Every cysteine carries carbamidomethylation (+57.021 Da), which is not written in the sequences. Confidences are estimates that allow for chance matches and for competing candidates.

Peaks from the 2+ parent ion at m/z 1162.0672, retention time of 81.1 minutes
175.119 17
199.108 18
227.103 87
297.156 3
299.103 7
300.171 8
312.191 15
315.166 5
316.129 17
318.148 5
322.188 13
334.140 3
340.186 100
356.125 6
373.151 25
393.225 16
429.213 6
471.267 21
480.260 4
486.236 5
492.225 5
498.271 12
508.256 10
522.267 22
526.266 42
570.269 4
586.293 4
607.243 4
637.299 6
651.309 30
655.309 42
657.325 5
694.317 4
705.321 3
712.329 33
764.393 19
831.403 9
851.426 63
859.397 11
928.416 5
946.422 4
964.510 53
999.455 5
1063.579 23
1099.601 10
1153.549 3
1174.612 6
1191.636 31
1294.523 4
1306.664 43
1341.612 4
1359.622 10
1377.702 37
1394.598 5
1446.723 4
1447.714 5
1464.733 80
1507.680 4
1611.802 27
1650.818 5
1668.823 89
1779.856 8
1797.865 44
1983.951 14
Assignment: (+26)-EALWEGFSADQVLSLEEAFR
Estimated confidence: probable
Modified residues: an acetaldehyde adduct on the N-terminus
Calculated mass: 2322.1168 Da
Error: +1.3 ppm
Matched intensity: 92%
Organism: Cupriavidus necator
Order taken from the database: E1-A2
Ions assigned:
175.119 17 y_1
199.108 18 a_2
227.103 87 b_2
297.156 3 n/a
299.103 7 n/a
300.171 8 internal LW
312.191 15 a_3
315.166 5 n/a
316.129 17 internal WE
318.148 5 n/a
322.188 13 y_2
334.140 3 internal EGF
340.186 100 b_3
356.125 6 n/a
373.151 25 internal WEG
393.225 16 y_3
429.213 6 internal LWE
471.267 21 n/a
480.260 4 n/a
486.236 5 internal LWEG
492.225 5 n/a
498.271 12 a_4
508.256 10 b_4-H2O
522.267 22 y_4
526.266 42 b_4
570.269 4 n/a
586.293 4 n/a
607.243 4 n/a
637.299 6 b_5-H2O
651.309 30 y_5
655.309 42 b_5
657.325 5 n/a
694.317 4 b_6-H2O
705.321 3 n/a
712.329 33 b_6
764.393 19 y_6
831.403 9 a_7
851.426 63 y_7
859.397 11 b_7
928.416 5 b_8-H2O
946.422 4 b_8
964.510 53 y_8
999.455 5 b_9-H2O
1063.579 23 y_9
1099.601 10 n/a
1153.549 3 p-NH3++
1174.612 6 y_10-NH3
1191.636 31 y_10
1294.523 4 n/a
1306.664 43 y_11
1341.612 4 b_12-H2O
1359.622 10 b_12
1377.702 37 y_12
1394.598 5 n/a
1446.723 4 y_13-H2O
1447.714 5 y_13-NH3
1464.733 80 y_13
1507.680 4 n/a
1611.802 27 y_14
1650.818 5 y_15-H2O
1668.823 89 y_15
1779.856 8 y_16-H2O
1797.865 44 y_16
1983.951 14 y_17

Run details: Sample: Cupriavidus necator H16. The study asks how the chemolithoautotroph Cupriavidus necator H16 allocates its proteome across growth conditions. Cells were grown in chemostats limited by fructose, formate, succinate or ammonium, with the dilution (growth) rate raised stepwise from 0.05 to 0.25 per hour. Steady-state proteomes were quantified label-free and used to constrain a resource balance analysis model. The proteins underwent trypsin digestion. The mass spectrometer used was Q Exactive HF, with HCD as the fragmentation method.